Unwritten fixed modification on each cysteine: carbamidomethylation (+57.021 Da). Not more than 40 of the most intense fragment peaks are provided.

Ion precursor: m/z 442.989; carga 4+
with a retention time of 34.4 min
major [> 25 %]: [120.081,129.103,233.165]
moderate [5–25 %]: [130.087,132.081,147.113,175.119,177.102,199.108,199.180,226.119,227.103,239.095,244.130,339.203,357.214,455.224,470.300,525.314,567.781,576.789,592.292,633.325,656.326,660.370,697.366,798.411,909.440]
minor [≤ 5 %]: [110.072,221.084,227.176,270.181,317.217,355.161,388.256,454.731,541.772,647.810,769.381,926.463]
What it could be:
#1 FLDKLPQ[Deamidated]QTGDHAGIK 70%
#2 FLDKLPQQ[Deamidated]TGDHAGIK 25%
Same sequence; the site is what is uncertain.
Protein match: Stimulator of interferon genes protein (STING1, Q86WV6)
Precursor neutral mass: 1767.927 Da
Assignments, taking the likeliest candidate:
147.113	y1
317.217	y3
388.256	y4
525.314	y5
697.366	y7
798.411	y8
926.463	y9
576.789	y11^2
633.325	y12^2
129.103	y1-18
130.087	y1-17
909.440	y9-17
454.731	y9-18^2
455.224	y9-17^2
567.781	y11-18^2
244.130	b4-17^2
233.165	a2
199.108	int. PQ[Deamidated]-28
227.103	int. PQ[Deamidated]
355.161	int. PQ[Deamidated]Q
357.214	int. LDK
470.300	int. LDKL
110.072	imm. H
120.081	imm. F

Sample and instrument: Organism(s): Homo sapiens. Cleaved with trypsin. Precursors were fragmented using HCD; instrument: Q Exactive.